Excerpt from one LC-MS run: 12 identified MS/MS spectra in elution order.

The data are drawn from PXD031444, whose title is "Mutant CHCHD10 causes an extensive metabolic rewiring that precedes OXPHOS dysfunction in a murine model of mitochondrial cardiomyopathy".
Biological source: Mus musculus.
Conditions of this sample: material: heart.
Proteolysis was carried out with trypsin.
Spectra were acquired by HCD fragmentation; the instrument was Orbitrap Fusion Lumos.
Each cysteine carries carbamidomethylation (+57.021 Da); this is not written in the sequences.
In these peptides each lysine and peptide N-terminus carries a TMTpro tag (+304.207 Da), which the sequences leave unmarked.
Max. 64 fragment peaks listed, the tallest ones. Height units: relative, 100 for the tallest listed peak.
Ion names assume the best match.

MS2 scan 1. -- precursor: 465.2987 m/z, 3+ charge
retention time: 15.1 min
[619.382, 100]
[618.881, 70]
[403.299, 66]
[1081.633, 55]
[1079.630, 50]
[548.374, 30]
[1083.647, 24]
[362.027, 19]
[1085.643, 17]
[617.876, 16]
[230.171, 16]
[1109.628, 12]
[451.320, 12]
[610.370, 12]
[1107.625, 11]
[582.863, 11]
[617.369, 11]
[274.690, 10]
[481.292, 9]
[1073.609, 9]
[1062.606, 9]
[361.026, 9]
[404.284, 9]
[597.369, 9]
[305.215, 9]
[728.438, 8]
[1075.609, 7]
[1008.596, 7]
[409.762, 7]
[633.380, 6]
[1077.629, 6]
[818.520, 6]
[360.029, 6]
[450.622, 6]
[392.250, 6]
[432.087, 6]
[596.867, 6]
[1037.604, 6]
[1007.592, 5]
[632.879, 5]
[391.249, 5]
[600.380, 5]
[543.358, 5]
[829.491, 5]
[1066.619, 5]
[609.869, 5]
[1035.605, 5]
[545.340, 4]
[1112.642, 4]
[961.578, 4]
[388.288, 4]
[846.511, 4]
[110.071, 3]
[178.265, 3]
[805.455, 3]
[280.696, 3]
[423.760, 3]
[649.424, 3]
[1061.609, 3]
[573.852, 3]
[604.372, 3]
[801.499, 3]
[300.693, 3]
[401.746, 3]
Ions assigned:
y2 548.374
y1 451.320
y2 2+ 274.690
b1 404.284
cleaved tag 305.215
b4-NH3 728.438
a5 818.520
b3-NH3 600.380
b2-NH3 543.358
b5-NH3 829.491
b5 846.511
b2 2+ 280.696
b5 2+ 423.760
y3 649.424
b3-NH3 2+ 300.693
Ranked matches:
1. VRGQTPK - 0.90
Modified residues: only the fixed ones
Formula: C49[13C]14H110N14[15N]4O16
Protein's organism: Mus musculus

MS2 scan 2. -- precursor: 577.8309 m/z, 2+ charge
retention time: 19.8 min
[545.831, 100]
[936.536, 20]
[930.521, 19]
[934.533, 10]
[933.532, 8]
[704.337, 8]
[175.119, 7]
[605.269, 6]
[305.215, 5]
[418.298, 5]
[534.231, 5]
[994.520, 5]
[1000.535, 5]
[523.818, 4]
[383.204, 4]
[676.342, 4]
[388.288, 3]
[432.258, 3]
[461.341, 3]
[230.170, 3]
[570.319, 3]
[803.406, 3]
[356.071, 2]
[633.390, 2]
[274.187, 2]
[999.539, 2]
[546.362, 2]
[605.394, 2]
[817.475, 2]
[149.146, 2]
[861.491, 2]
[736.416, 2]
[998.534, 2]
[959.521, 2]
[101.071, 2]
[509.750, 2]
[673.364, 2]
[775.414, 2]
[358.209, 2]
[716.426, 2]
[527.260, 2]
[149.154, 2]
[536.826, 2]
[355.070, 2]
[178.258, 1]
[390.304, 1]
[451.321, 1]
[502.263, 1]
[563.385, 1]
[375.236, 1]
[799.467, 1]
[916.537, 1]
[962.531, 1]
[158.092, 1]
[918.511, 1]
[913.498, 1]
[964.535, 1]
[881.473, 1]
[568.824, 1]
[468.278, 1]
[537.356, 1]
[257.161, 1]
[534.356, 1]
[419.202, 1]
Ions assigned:
precursor-CH4SO 2+ 545.831
y1 175.119
cleaved tag 305.215
b1 418.298
b3 633.390
y2 274.187
b2 546.362
a3 605.394
b5-CH4SO 817.475
imm. Q 101.071
y6-CH4SO 673.364
y3-NH3 358.209
b4-CH4SO 716.426
a1 390.304
y3 375.236
b6-H2O 962.531
y1-NH3 158.092
b5 881.473
precursor-H2O 2+ 568.824
y2-NH3 257.161
Ranked matches:
1. LQSM(ox)TVR - 0.90
Modified residues: oxidation on M4
Formula: C42[13C]7H88N12[15N]2O15S
Protein's organism: Mus musculus

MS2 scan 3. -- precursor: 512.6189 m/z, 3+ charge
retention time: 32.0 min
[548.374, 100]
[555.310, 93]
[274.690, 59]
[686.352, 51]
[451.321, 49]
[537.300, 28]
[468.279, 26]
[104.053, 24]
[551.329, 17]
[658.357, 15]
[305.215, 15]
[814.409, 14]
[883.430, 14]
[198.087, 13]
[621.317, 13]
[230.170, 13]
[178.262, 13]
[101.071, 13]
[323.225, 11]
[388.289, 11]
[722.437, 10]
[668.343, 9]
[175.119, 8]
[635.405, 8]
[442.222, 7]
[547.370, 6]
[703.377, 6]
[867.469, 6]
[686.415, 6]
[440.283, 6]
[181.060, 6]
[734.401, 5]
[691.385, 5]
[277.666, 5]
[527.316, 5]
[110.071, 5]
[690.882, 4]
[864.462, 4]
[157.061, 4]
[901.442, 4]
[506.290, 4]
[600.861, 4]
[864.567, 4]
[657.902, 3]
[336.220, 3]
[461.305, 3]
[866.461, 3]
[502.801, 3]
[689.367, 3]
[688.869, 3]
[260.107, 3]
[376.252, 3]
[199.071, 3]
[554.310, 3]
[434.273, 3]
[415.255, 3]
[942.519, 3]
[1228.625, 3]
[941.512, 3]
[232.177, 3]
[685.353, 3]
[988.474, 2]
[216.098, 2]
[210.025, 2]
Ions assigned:
y2 548.374
b2 555.310
y2 2+ 274.690
b3 686.352
y1 451.321
b2-H2O 537.300
b1 468.279
imm. M 104.053
a3 658.357
cleaved tag 305.215
b4 814.409
b5-H2O 883.430
int(QS-H2O) 198.087
imm. Q 101.071
y4 722.437
b3-H2O 668.343
y3 635.405
a1 440.283
a2 527.316
b5 901.442
int(MQ) 260.107
b6 988.474
int(QS) 216.098
Ranked matches:
1. YSMQSSPK - 0.99
Modified residues: only the fixed ones
Formula: C55[13C]14H112N12[15N]4O20S
Protein's organism: Mus musculus

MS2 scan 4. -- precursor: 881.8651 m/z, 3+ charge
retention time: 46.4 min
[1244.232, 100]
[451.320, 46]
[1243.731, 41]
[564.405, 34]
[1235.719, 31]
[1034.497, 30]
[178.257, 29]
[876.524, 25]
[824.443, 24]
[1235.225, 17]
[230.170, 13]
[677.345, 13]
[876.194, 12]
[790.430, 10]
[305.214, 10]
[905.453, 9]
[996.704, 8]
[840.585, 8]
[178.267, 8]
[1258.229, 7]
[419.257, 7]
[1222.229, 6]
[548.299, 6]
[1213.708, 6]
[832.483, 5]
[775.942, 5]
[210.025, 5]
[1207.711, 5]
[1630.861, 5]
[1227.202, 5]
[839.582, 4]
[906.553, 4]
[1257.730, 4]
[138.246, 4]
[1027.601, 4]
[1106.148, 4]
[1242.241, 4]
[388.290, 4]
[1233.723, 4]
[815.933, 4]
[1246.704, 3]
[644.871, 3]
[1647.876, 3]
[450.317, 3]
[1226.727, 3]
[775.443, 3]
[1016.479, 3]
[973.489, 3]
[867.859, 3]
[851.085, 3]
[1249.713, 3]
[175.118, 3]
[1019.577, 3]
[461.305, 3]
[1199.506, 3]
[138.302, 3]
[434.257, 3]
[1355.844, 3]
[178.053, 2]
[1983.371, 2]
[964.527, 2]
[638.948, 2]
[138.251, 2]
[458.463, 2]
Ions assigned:
y1 451.320
precursor-NH3 3+ isotope 876.524
b11 2+ 824.443
precursor-NH3 3+ 876.194
cleaved tag 305.214
y3 996.704
b4 832.483
b11-NH3 1630.861
y10 2+ 906.553
b11-NH3 2+ 815.933
b8 2+ 644.871
b11 1647.876
b1 434.257
y6 1355.844
Ranked matches:
1. ERLEAQTRPFDLKK - 0.90
Modified residues: only the fixed ones
Formula: C100[13C]21H202N26[15N]6O32
Protein's organism: Mus musculus

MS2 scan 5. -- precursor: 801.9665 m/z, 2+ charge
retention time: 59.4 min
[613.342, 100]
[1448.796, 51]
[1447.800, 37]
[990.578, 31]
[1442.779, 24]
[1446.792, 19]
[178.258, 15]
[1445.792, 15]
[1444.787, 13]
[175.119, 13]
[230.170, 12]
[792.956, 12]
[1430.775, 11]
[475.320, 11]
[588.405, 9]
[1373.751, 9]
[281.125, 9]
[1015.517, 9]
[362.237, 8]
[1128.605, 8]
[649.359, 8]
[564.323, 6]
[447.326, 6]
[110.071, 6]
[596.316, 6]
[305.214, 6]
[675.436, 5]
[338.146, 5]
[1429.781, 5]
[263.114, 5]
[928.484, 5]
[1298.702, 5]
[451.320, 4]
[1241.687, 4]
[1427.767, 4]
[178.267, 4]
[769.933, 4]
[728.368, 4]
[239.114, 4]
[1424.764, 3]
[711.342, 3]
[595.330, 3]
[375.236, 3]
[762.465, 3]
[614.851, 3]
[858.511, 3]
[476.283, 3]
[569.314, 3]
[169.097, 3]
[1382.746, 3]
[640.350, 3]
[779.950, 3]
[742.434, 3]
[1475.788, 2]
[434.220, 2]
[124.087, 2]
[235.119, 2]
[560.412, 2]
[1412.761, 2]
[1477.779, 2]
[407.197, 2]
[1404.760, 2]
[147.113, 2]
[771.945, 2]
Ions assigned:
y5 613.342
b7 990.578
y1 175.119
precursor-H2O 2+ 792.956
b2 475.320
b3 588.405
y9 1015.517
b1 362.237
y10 1128.605
b10-H2O 2+ 649.359
b8 2+ 564.323
a2 447.326
imm. H 110.071
y5-NH3 596.316
cleaved tag 305.214
b4 675.436
y8 928.484
y11 1241.687
y6 728.368
int(HT) 239.114
y6-NH3 711.342
y5-H2O 595.330
y3 375.236
b5 762.465
b9 2+ 614.851
y4 476.283
a3 560.412
Ranked matches:
1. GLLSSLDHTSIR - 0.90
Modified residues: only the fixed ones
Formula: C63[13C]7H120N18[15N]2O22
Protein's organism: Mus musculus

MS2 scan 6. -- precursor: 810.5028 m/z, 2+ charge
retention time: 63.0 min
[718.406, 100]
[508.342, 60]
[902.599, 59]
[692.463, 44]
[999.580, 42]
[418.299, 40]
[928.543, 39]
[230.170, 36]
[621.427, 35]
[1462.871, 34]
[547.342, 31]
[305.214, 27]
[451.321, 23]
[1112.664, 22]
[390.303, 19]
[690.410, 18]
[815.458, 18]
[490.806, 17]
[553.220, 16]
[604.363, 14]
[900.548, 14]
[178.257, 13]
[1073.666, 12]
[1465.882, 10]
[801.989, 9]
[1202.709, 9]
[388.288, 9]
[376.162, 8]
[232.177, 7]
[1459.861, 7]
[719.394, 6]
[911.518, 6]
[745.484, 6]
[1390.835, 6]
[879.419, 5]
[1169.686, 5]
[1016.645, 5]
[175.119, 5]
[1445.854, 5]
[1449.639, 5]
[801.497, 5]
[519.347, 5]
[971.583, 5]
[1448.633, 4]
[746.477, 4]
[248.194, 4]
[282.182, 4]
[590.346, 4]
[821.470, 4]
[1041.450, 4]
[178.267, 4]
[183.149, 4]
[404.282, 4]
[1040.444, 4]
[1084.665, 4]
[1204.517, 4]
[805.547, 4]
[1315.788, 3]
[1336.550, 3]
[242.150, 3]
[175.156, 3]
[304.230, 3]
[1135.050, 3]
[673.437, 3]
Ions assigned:
b4 718.406
y2 508.342
y6 902.599
y4 692.463
b7 999.580
b1 418.299
b6 928.543
y3 621.427
b2 547.342
cleaved tag 305.214
y1 451.321
b8 1112.664
a1 390.303
a4 690.410
b5 815.458
b3 604.363
a6 900.548
y8 1073.666
precursor-NH3 2+ 801.989
y9 1202.709
b6-NH3 911.518
b9 1169.686
y7 1016.645
precursor-H2O 2+ 801.497
a2 519.347
a7 971.583
int(PIA) 282.182
a8 1084.665
y5 805.547
int(ALG) 242.150
Ranked matches:
1. LEGNPIALGK - 0.99
Modified residues: only the fixed ones
Formula: C61[13C]14H128N14[15N]4O20
Protein's organism: Mus musculus

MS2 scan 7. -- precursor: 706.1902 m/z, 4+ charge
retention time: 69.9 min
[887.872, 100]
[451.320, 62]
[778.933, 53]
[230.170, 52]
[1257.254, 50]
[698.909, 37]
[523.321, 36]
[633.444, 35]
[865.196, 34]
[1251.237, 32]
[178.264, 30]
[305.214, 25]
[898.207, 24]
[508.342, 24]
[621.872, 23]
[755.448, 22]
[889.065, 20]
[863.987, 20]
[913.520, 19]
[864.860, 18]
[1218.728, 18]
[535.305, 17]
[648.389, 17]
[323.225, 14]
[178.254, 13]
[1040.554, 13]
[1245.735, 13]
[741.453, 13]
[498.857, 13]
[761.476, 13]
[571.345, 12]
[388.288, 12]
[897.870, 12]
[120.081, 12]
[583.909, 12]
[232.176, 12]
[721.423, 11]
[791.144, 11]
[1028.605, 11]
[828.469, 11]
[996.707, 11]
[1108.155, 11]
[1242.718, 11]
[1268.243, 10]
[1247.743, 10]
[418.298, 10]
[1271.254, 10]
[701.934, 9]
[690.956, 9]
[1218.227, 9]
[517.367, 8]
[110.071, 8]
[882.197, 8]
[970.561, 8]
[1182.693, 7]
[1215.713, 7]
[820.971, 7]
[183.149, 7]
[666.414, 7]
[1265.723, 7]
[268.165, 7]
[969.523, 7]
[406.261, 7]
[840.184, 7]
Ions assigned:
y1 451.320
b11 2+ 778.933
b6 2+ 523.321
y6 2+ 633.444
cleaved tag 305.214
y11 2+ 889.065
b13 2+ 863.987
b14 2+ 913.520
b2 535.305
b3 648.389
y3 2+ 498.857
b4 761.476
y5 2+ 583.909
b10 2+ 721.423
b16 3+ 791.144
b6-NH3 1028.605
b12 2+ 828.469
y3 996.707
precursor-NH3 4+ 701.934
y7 2+ 690.956
int(PGI) 268.165
b1 406.261
Ranked matches:
1. TELLQRPGIEDVAVLKK - 0.99
Modified residues: only the fixed ones
Formula: C109[13C]21H224N26[15N]6O35
Protein's organism: Mus musculus

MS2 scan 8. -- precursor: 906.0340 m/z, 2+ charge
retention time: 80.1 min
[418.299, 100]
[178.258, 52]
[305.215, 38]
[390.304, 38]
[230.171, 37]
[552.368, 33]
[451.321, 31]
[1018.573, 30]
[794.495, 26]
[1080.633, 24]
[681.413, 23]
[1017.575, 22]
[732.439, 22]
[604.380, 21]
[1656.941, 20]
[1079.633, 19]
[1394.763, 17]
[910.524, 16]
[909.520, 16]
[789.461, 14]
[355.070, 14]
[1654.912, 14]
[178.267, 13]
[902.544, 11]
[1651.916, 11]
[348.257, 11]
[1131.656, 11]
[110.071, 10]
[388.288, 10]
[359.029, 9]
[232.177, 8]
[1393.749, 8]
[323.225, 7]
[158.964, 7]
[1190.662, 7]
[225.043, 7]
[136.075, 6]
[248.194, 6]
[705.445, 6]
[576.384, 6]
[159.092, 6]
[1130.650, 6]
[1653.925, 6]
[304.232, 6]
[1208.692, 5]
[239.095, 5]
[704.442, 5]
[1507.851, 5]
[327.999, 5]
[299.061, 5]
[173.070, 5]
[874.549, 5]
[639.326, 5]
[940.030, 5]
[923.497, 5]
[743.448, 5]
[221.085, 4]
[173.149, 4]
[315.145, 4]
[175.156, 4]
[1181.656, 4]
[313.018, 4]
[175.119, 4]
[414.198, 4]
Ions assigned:
b1 418.299
cleaved tag 305.215
a1 390.304
y2 552.368
y1 451.321
y4 794.495
y7 isotope 1080.633
y3 681.413
b6 1017.575
b3 732.439
b2 604.380
y7 1079.633
y5 isotope 910.524
y5 909.520
b4 789.461
b5 902.544
y9 1393.749
y8-NH3 1190.662
a2 576.384
imm. W 159.092
b7 1130.650
a3 704.442
a5 874.549
int(WQ) 315.145
int(QGID) 414.198
Ranked matches:
1. IWQGIDIETK - 0.99
Modified residues: only the fixed ones
Formula: C71[13C]14H137N15[15N]4O23
Protein's organism: Mus musculus

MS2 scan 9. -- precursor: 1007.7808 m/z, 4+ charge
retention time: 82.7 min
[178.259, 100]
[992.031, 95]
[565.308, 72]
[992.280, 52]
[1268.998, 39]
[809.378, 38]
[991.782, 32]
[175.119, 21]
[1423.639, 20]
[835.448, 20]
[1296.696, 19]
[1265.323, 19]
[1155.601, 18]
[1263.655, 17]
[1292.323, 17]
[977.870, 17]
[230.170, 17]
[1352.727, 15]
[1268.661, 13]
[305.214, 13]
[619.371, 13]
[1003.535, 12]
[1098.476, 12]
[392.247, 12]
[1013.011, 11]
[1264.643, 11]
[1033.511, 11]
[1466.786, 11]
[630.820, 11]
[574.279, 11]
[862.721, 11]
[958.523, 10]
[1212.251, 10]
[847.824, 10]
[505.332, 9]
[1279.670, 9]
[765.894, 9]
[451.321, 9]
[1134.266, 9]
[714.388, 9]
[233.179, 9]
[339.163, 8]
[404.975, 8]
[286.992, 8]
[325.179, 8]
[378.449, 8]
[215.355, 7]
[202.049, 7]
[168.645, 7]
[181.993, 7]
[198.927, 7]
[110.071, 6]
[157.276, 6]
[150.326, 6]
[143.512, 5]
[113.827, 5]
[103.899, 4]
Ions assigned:
precursor-CH4SO 4+ isotope 992.031
y4 565.308
precursor-CH4SO 4+ 2nd isotope 992.280
y6 809.378
precursor-CH4SO 4+ 991.782
y1 175.119
y12 1423.639
b5 835.448
y23 3+ 977.870
y21 2+ 1352.727
cleaved tag 305.214
b3 619.371
precursor-NH3 4+ 1003.535
y9 1098.476
b1 392.247
b7-CH4SO 1033.511
b2 505.332
Ranked matches:
1. SLNSEM(ox)DNILANLRLPAKPEVSSDEDVQYR - 0.90
Modified residues: oxidation on M6
Formula: C160[13C]14H285N43[15N]4O59S
Protein's organism: Mus musculus

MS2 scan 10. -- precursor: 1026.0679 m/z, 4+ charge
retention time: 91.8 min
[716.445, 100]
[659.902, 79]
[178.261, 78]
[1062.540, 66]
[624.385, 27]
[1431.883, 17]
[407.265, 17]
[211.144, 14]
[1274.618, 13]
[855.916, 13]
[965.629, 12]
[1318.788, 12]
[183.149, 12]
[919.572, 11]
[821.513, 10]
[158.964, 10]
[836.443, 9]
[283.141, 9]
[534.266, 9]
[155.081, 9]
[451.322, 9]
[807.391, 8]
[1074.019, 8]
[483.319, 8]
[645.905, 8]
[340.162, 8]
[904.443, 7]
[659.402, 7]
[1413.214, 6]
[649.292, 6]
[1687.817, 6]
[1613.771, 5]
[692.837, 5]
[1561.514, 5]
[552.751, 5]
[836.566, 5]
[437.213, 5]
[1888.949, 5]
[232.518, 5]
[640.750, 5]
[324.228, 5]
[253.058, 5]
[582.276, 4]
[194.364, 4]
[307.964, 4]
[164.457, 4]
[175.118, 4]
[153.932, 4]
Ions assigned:
b8 2+ 716.445
b7 2+ 659.902
y8 1062.540
b6 2+ 624.385
b8 1431.883
int(IP) 211.144
y10 1274.618
y15 2+ 855.916
b3 965.629
b7 1318.788
int(IP-CO) 183.149
b12-H2O 2+ 919.572
b10 2+ 821.513
y6 836.443
int(PGQ) 283.141
int(PGQGPP) 534.266
int(PG) 155.081
y14 2+ 807.391
y20 2+ 1074.019
b3 2+ 483.319
int(PGQG) 340.162
y16 2+ 904.443
y14 1613.771
y11-H2O 2+ 692.837
int(PGQGP) 437.213
int(IPL) 324.228
y1 175.118
Ranked matches:
1. KVEPGQAIPLITVPGQGPPPGGQPDPELLQFCR - 0.90
Modified residues: only the fixed ones
Formula: C173[13C]14H300N44[15N]4O52S
Protein's organism: Mus musculus

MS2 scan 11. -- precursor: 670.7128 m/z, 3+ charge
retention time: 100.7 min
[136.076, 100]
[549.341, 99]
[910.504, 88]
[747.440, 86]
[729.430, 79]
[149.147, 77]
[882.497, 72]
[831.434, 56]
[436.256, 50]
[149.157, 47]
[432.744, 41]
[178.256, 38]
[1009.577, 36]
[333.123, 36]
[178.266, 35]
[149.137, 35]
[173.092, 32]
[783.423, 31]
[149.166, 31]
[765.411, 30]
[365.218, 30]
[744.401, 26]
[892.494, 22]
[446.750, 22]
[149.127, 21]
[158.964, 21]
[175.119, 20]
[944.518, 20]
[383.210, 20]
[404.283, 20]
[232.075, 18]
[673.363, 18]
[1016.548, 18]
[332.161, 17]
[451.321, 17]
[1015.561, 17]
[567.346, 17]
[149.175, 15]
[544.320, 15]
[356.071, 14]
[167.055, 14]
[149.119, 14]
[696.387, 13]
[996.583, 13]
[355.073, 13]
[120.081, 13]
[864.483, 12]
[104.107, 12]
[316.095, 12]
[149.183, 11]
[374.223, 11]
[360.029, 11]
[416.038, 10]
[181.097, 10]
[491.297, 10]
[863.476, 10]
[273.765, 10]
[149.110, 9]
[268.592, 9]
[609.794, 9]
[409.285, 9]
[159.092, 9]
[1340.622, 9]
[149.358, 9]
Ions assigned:
imm. Y 136.076
b2-H2O 549.341
b5 882.497
y8 831.434
b4 783.423
b4-H2O 765.411
y7 744.401
y1 175.119
y9 944.518
b1 404.283
y6 673.363
y10 1015.561
b2 567.346
y5 544.320
b3 696.387
b5-H2O 864.483
Ranked matches:
1. VYESVLALSAEVQAAR - 0.99
Modified residues: only the fixed ones
Formula: C83[13C]7H149N21[15N]2O28
Protein's organism: Mus musculus

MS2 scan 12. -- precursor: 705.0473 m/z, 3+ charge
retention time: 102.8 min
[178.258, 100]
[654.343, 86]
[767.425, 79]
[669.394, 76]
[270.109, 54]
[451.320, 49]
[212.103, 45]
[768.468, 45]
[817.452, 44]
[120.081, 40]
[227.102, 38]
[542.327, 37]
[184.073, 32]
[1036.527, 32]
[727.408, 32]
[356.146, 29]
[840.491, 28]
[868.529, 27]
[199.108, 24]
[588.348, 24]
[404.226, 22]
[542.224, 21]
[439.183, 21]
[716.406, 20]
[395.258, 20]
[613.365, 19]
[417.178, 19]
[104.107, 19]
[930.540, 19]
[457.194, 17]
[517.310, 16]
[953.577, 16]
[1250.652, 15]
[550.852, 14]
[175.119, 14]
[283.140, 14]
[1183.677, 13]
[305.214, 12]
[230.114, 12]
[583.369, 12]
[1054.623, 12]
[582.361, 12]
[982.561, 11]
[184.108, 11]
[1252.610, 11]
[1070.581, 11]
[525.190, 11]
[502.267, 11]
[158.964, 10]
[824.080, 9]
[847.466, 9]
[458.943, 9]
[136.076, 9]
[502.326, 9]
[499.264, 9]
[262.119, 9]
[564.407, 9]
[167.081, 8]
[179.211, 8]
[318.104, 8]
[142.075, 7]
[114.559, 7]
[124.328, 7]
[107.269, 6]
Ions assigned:
b3 654.343
b4 767.425
int(PGD) 270.109
y7 817.452
imm. F 120.081
b7 1036.527
y5 588.348
y3 404.226
y6 716.406
int(PGDF) 417.178
y8 930.540
y4 517.310
y1 175.119
cleaved tag 305.214
imm. Y 136.076
Ranked matches:
1. AYDLPGDFLTQALTQR - 0.99
Modified residues: only the fixed ones
Formula: C89[13C]7H150N22[15N]2O29
Protein's organism: Mus musculus